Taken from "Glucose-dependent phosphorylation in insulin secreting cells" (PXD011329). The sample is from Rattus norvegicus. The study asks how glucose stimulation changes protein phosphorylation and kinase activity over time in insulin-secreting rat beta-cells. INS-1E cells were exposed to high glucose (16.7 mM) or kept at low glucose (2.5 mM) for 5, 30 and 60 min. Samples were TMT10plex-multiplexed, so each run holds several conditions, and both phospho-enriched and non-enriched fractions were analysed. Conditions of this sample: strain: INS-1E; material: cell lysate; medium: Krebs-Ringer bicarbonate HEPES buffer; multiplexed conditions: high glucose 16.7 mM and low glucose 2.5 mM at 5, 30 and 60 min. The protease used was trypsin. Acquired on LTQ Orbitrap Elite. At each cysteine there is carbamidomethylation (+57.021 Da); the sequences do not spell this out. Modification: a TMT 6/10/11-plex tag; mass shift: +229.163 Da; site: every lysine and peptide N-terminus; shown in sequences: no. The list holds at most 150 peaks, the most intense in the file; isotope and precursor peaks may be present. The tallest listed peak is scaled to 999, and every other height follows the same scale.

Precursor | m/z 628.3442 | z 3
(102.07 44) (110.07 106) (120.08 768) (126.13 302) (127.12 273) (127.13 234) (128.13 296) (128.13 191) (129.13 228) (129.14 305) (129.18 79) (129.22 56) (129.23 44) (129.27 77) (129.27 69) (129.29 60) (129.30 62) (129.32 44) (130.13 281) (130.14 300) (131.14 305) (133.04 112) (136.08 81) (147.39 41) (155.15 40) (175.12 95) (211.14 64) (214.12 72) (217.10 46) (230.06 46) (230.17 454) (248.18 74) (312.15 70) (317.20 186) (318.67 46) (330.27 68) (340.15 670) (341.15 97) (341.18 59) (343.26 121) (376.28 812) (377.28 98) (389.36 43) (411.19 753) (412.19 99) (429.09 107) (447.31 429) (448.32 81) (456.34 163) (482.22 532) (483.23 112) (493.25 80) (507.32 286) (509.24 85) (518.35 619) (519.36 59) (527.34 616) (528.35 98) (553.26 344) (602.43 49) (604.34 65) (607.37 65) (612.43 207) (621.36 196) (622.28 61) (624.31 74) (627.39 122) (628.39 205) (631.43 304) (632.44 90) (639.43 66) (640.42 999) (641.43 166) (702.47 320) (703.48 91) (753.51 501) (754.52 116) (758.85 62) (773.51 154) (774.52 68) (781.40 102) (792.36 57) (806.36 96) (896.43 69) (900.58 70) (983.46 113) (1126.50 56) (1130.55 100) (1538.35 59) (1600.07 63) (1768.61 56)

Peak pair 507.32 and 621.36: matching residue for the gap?
It works out to 114.04, which fits asparagine (N) (residue mass 114.04).

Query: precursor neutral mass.
Multiplying (m/z − 1.00728) by 3 gives a neutral mass of 1882.011 Da.

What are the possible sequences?
SPLIIFSDCNMK (confidence 0.99)

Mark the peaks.
y1 at 376.28, y2 at 507.32, y3 at 621.36, y4 at 781.40, y6 at 983.46, b1 at 317.20, b3 at 527.34, b4 at 640.42, b5 at 753.51, b6 at 900.58, y3-NH3 at 604.34, a4 at 612.43, imm. F at 120.08, imm. C(cam) at 133.04, cleaved tag at 230.17, reporter ion at 126.13, reporter ion at 127.12, reporter ion at 127.13, reporter ion at 128.13, reporter ion at 128.13, reporter ion at 129.13, reporter ion at 129.14, reporter ion at 130.13, reporter ion at 130.14, reporter ion at 131.14, y1 M+1 at 377.28, b3 M+1 at 528.35, b4 M+1 at 641.43